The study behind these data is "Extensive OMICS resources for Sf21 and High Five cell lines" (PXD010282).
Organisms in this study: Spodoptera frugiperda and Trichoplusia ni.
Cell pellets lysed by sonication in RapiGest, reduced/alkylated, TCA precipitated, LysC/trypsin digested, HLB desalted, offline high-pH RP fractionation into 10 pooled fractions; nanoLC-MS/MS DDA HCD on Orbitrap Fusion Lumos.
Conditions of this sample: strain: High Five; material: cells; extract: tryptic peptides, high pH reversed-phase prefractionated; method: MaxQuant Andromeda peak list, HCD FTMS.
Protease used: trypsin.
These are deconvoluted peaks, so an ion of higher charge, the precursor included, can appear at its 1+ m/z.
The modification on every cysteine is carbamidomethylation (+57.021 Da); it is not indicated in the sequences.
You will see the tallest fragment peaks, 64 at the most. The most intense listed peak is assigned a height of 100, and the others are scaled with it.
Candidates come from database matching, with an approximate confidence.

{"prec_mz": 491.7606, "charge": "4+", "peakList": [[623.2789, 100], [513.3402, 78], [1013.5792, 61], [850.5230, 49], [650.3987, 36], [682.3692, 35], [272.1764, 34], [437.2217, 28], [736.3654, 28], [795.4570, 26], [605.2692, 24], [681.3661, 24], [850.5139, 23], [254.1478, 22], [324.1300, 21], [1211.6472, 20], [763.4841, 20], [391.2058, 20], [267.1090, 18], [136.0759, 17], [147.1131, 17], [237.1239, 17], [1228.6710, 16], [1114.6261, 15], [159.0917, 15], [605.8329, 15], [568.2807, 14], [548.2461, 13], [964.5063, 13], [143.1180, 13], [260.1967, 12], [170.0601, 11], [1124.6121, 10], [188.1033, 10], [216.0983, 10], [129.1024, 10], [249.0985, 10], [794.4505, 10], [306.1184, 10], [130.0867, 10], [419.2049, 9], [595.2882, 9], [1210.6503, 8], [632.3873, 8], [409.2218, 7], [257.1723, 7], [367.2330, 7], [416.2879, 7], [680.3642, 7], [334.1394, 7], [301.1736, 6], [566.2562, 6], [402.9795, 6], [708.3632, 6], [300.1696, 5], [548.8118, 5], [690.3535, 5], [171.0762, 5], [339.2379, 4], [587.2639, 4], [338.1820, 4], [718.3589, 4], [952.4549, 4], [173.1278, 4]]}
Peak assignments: y1 +K (147.1131) | y2 +I (260.1967) | y4 +GV (416.2879) | y5 +P (513.3402) | y5++ (257.1723) | y6 +H (650.3987) | y7 +L (763.4841) | y8 +S (850.5139) | y9 +Y (1013.5792) | y10 +T (1114.6261) | y11 +N (1228.6710) | b2 +EH (267.1090) | b3 +G (324.1300) | b5 +IE (566.2562) | b6 +G (623.2789) | b7 +I (736.3654) | y1-H2O (129.1024) | y1-NH3 (130.0867) | y10-H2O++ (548.8118) | y11-H2O (1210.6503) | y11-NH3 (1211.6472) | y11-H2O++ (605.8329) | b2-H2O (249.0985) | b3-H2O (306.1184) | b4-H2O (419.2049) | b5-H2O (548.2461) | b6-H2O (605.2692) | b7-H2O (718.3589) | a6 (595.2882) | a7 (708.3632) | int NT-CO (188.1033) | int NT (216.0983) | int PGV (254.1478) | int SLH (338.1820) | int PGVI (367.2330) | Imm-Y (136.0759)
Match: EHGIEGINTYSLHPGVIK
Match confidence: 99%
Also possible: none
Mods: none; Formula: C88H138N24O27; Theoretical neutral mass: 1963.0163 Da; Protein match: Retinol dehydrogenase 13-like (LOC113492848, A0A7E5VDG4); Position in protein: 202-219; Species: Trichoplusia ni